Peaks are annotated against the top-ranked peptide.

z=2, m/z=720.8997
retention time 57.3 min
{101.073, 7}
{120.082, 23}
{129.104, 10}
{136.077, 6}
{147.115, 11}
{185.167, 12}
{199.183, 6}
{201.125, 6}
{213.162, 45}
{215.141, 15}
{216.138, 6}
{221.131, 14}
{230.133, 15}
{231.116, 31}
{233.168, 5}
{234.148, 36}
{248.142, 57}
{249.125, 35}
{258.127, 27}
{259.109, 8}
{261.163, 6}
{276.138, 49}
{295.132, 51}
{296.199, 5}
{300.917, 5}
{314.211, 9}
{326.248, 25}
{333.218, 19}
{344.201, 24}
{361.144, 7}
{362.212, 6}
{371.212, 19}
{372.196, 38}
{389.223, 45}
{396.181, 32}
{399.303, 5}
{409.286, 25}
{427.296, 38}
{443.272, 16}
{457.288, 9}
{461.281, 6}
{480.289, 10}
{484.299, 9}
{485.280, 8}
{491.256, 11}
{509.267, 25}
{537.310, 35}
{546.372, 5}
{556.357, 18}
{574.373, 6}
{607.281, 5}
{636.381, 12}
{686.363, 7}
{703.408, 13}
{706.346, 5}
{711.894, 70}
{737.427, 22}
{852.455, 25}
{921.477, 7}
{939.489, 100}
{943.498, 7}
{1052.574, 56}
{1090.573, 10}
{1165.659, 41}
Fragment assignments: y9 (939.489); precursor-H2O^2+ (711.894); a2 (248.142); y10 (1052.574); b2 (276.138); b3 (389.223); y11 (1165.659); b3-NH3 (372.196); y2 (234.148); y5 (537.310); b2-H2O (258.127); y8 (852.455); imm. F (120.082); y7 (737.427); y3 (333.218); b3-H2O (371.212); y6 (636.381); y1 (147.115); b10-H2O (1090.573); y4 (480.289); y1-H2O (129.104); internal-LLS (314.211); b4-H2O (484.299); b4-NH3 (485.280); b2-NH3 (259.109); y9-H2O (921.477); b9-H2O (943.498); b6-H2O (686.363); a1 (101.073); internal-LS (201.125); internal-FLLS (461.281); y2-H2O (216.138); internal-FL (261.163); internal-LLS-H2O (296.199); internal-FL-CO (233.168)
Suggested sequence: QFLLSDTVGFVSK, probability 0.99
Calculated mass: 1439.7660 Da
Mass error: +13.1 ppm
Matched intensity: 61%

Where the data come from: Sample conditions: material: bacterial cells; medium: meat simulation medium; time: exponential growth phase. Cleavage enzyme: trypsin. Run on Q Exactive HF-X, fragmented with HCD.